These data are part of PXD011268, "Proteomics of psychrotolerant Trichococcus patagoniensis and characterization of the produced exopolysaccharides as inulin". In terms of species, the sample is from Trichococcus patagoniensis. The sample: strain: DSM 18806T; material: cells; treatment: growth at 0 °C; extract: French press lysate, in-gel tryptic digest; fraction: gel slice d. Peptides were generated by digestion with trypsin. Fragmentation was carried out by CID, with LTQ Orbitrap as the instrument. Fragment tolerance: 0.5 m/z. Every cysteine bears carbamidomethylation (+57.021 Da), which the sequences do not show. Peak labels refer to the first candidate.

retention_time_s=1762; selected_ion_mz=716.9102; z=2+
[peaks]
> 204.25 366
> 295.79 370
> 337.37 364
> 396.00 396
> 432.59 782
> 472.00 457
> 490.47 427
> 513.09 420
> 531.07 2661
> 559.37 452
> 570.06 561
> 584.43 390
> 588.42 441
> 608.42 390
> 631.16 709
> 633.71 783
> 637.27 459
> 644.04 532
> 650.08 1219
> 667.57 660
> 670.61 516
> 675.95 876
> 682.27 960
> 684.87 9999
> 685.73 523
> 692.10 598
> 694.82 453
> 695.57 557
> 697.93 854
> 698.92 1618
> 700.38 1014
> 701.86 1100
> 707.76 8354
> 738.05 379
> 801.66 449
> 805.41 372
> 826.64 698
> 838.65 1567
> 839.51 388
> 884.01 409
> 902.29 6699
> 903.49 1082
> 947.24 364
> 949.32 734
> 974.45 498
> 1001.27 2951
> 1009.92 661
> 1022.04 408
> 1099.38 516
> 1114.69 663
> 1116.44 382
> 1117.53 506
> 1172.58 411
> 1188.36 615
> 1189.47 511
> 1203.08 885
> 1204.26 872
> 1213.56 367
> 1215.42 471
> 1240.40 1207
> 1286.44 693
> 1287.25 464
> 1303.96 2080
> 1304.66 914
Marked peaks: 692.10 (y6); 805.41 (y7); 902.29 (y8); 1116.44 (y10); 1304.66 (y12); 531.07 (b5); 1215.42 (b11); 1099.38 (y10-NH3); 513.09 (b5-H2O); 1001.27 (b9 or y9); 707.76 (precursor-H2O 2+)
Peptide candidates:
#1 KTSDVPIIM[+15.9949]LTAK | 99%
Modifications: oxidation on M9 | Formula: C63H113N15O20S | Calculated monoisotopic mass: 1431.8007 Da | Error: +3.6 ppm | Matched intensity: 35% | Backbone bonds with an ion: 6 of 12 | Taxon: Trichococcus patagoniensis | Observed mass: 1431.806 Da | Order not fixed by the main ion series: T2-S3, D4-V5, I8-T11, A12-K13